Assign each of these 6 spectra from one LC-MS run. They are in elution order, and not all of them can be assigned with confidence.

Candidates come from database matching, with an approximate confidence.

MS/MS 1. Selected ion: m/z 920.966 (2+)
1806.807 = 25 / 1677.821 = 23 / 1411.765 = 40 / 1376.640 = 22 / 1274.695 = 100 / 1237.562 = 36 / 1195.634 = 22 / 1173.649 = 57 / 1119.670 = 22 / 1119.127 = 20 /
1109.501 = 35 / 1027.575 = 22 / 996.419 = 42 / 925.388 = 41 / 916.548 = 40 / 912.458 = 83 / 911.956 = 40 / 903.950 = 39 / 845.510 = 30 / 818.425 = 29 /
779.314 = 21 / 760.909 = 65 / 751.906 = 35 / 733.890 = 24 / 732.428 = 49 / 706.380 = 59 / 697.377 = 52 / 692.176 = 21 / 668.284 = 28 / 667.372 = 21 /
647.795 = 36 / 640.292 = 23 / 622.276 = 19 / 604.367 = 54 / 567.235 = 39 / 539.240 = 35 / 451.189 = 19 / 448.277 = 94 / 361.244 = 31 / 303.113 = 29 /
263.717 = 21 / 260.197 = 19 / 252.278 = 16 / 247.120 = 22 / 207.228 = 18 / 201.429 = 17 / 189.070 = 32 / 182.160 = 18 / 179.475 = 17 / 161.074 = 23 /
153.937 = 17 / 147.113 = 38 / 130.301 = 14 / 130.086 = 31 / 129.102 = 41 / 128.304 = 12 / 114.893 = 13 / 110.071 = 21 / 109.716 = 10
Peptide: GM(+15.99)N(-17.03)KHTEQALQGVSTLK
Certainty: medium, 70%
Measured neutral mass: 1839.917 Da
Assignments: 110.071 -> immonium H, 129.102 -> y1-H2O, 130.086 -> y1-NH3, 147.113 -> y1, 260.197 -> y2, 361.244 -> y3, 448.277 -> y4, 539.240 -> a5, 567.235 -> b5, 604.367 -> y6, 640.292 -> a6, 647.795 -> b12²⁺, 668.284 -> b6, 697.377 -> y13-H2O²⁺, 706.380 -> y13²⁺, 732.428 -> y7, 779.314 -> b7-H2O, 845.510 -> y8, 911.956 -> precursor-H2O²⁺, 912.458 -> precursor-NH3²⁺, 916.548 -> y9, 925.388 -> b8, 996.419 -> b9, 1027.575 -> y10-NH3, 1109.501 -> b10, 1173.649 -> y11, 1237.562 -> b11, 1274.695 -> y12, 1411.765 -> y13

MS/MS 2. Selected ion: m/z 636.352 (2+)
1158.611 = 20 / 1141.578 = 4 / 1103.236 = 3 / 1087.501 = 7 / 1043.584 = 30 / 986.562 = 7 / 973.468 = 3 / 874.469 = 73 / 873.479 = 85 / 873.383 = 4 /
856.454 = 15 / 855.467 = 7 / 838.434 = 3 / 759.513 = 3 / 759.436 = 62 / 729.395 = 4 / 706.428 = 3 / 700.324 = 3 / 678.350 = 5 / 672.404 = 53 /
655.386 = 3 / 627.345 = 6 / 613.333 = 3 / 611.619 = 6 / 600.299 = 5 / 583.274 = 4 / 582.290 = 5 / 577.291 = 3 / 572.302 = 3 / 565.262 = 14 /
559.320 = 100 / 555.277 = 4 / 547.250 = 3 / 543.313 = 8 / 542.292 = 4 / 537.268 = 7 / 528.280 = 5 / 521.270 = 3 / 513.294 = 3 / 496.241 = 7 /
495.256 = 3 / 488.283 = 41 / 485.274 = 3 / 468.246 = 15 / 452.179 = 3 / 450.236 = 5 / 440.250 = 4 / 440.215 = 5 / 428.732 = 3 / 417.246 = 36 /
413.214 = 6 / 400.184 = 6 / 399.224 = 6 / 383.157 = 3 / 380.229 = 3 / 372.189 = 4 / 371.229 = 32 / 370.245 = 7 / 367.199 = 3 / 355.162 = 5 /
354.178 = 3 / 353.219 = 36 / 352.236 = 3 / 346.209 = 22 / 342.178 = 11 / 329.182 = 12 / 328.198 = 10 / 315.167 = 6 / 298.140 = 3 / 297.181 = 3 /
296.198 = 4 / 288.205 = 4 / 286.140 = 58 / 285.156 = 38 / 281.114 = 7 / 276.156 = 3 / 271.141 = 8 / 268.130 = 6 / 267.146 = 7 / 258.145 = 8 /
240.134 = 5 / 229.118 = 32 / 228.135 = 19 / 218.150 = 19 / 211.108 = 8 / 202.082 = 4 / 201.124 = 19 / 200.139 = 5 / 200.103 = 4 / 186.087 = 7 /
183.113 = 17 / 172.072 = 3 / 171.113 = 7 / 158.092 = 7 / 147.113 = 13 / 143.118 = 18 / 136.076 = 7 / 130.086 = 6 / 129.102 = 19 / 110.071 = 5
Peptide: LN(+0.98)GLNSIAAAQAK
Certainty: high, 99%
Measured neutral mass: 1270.689 Da
Assignments: 129.102 -> y1-H2O, 130.086 -> y1-NH3, 143.118 -> GL-CO internal, 147.113 -> y1, 171.113 -> GL internal, 200.103 -> AQ internal, 200.139 -> y2-H2O, 201.124 -> a2, 202.082 -> NS internal, 211.108 -> b2-H2O, 218.150 -> y2, 228.135 -> LN internal, 229.118 -> b2, 258.145 -> a3, 268.130 -> b3-H2O, 271.141 -> AAQ internal, 285.156 -> GLN internal, 286.140 -> b3, 315.167 -> LNS internal, 328.198 -> y3-H2O, 329.182 -> y3-NH3, 342.178 -> AAAQ internal, 346.209 -> y3, 371.229 -> a4, 372.189 -> GLNS internal, 399.224 -> b4, 400.184 -> N(+0.98)GLN internal, 417.246 -> y4, 428.732 -> y9-NH3²⁺, 485.274 -> y10-NH3²⁺, 488.283 -> y5, 495.256 -> b5-H2O, 496.241 -> b5-NH3, 513.294 -> y11-H2O²⁺, 542.292 -> y6-NH3, 559.320 -> y6, 572.302 -> a6, 582.290 -> b6-H2O, 583.274 -> b6-NH3, 600.299 -> b6, 627.345 -> precursor-H2O²⁺, 672.404 -> y7, 759.436 -> y8, 838.434 -> b9-NH3, 856.454 -> y9-NH3, 873.479 -> y9, 986.562 -> y10, 1043.584 -> y11, 1141.578 -> y12-NH3, 1158.611 -> y12

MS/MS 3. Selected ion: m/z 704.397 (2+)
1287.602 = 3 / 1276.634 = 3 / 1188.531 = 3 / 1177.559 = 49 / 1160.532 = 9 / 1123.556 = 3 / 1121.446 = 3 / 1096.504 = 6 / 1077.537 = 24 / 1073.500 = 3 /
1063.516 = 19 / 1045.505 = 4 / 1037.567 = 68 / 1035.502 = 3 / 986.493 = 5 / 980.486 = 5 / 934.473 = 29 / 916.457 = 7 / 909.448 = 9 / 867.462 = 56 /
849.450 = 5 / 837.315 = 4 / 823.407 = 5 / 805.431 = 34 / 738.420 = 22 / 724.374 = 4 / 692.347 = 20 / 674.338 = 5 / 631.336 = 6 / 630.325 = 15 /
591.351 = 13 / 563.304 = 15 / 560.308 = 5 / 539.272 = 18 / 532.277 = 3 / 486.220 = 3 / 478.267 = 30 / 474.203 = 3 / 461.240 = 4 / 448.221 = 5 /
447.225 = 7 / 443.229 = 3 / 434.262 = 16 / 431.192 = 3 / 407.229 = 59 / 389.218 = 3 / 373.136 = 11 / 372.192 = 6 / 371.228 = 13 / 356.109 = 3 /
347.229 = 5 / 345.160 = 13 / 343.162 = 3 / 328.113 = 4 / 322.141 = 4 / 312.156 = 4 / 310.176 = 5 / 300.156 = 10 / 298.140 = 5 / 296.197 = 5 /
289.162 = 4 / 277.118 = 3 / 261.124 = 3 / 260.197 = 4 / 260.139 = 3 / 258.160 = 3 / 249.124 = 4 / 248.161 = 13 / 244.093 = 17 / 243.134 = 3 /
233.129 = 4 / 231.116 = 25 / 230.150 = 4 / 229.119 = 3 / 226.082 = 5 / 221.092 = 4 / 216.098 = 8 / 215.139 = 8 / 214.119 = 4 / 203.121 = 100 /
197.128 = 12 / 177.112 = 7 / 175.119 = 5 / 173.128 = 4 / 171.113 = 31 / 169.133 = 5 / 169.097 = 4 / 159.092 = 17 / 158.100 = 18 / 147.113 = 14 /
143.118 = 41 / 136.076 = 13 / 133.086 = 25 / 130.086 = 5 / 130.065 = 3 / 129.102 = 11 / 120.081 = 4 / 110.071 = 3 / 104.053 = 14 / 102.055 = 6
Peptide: none found
Measured neutral mass: 1406.779 Da

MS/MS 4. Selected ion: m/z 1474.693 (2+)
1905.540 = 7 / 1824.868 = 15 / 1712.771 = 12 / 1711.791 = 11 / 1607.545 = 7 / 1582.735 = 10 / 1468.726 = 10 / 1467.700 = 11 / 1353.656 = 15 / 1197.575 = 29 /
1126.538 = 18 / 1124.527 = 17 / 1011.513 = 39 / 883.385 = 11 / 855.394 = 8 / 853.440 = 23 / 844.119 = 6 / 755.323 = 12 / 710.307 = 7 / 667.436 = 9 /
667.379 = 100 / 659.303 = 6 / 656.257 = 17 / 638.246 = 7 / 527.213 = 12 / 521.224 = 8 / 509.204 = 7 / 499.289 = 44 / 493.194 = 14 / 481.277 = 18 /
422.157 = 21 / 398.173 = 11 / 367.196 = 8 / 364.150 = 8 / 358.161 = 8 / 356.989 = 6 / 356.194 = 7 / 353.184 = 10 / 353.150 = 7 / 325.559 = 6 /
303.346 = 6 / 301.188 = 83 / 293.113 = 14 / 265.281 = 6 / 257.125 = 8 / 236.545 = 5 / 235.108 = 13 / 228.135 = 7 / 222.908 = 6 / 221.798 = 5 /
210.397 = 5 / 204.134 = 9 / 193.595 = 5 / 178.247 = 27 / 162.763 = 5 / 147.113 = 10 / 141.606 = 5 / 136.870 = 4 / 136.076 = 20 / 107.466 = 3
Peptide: YAYEEVQQLLEDN(+0.98)GVVDGTGEPAPAPGK isolated at M+1
Certainty: fairly high, 90%
Measured neutral mass: 2947.371 Da (M+1 peak)
Assignments: 136.076 -> immonium Y, 147.113 -> y1, 204.134 -> y2, 235.108 -> b2, 301.188 -> y3, 356.194 -> VQQ internal, 358.161 -> EEV internal, 364.150 -> AYE internal, 398.173 -> b3, 422.157 -> YEE internal, 493.194 -> AYEE internal, 509.204 -> b4-H2O, 521.224 -> YEEV internal, 527.213 -> b4, 638.246 -> b5-H2O, 656.257 -> b5, 755.323 -> b6, 855.394 -> a7, 883.385 -> b7, 1124.527 -> b9

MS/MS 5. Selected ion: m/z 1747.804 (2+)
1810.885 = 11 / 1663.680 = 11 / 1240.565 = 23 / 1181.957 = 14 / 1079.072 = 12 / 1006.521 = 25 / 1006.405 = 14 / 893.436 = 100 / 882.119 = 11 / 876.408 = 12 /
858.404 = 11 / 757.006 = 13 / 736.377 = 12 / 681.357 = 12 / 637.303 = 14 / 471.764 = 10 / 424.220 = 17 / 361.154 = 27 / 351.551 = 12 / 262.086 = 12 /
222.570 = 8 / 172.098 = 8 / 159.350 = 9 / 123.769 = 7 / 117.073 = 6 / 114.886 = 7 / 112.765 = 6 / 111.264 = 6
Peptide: M(+15.99)NVYLVENNFIPETDEDGYVEIPDGTVYNK isolated at M+1
Certainty: fairly high, 90%
Measured neutral mass: 3493.593 Da (M+1 peak)
Assignments: 262.086 -> b2, 361.154 -> b3, 424.220 -> y3, 637.303 -> b5, 681.357 -> y6, 736.377 -> b6, 876.408 -> y8-NH3, 893.436 -> y8, 1006.521 -> y9, 1240.565 -> b10

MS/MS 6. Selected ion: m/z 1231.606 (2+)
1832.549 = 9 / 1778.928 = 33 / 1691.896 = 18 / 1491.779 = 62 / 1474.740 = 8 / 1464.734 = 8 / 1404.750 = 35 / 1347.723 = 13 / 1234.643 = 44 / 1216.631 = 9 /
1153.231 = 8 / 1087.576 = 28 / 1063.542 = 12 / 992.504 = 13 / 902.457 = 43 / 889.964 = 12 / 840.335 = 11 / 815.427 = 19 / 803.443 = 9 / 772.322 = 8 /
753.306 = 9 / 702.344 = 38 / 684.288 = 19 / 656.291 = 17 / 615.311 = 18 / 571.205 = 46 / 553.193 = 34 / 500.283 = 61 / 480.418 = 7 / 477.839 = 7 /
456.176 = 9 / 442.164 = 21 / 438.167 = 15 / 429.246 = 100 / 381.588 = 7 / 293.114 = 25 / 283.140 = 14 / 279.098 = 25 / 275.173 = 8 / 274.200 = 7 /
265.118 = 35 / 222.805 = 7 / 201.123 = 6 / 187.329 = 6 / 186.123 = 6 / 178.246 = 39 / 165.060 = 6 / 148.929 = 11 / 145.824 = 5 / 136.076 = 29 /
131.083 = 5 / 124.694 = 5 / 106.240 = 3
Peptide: EYYDISSISGIFK(+57.02)SLSDAPGGAK
Certainty: fairly high, 90%
Measured neutral mass: 2461.197 Da
Assignments: 136.076 -> immonium Y, 201.123 -> y2-NH3, 265.118 -> a2, 275.173 -> y3, 279.098 -> YD internal, 283.140 -> APGG internal, 293.114 -> b2, 429.246 -> y5, 438.167 -> b3-H2O, 442.164 -> YYD internal, 456.176 -> b3, 500.283 -> y6, 553.193 -> b4-H2O, 571.205 -> b4, 615.311 -> y7, 656.291 -> a5, 684.288 -> b5, 702.344 -> y8, 753.306 -> b6-H2O, 815.427 -> y9, 840.335 -> b7-H2O, 889.964 -> y18²⁺, 902.457 -> y10, 1087.576 -> y11, 1216.631 -> y12-H2O, 1234.643 -> y12, 1347.723 -> y13, 1404.750 -> y14, 1491.779 -> y15, 1691.896 -> y17, 1778.928 -> y18

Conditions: Taxon: Prevotella intermedia ATCC 25611 = DSM 20706. Conditions of this sample: strain: ATCC 25611. The proteins had been digested by trypsin. Recorded on Orbitrap Fusion Lumos.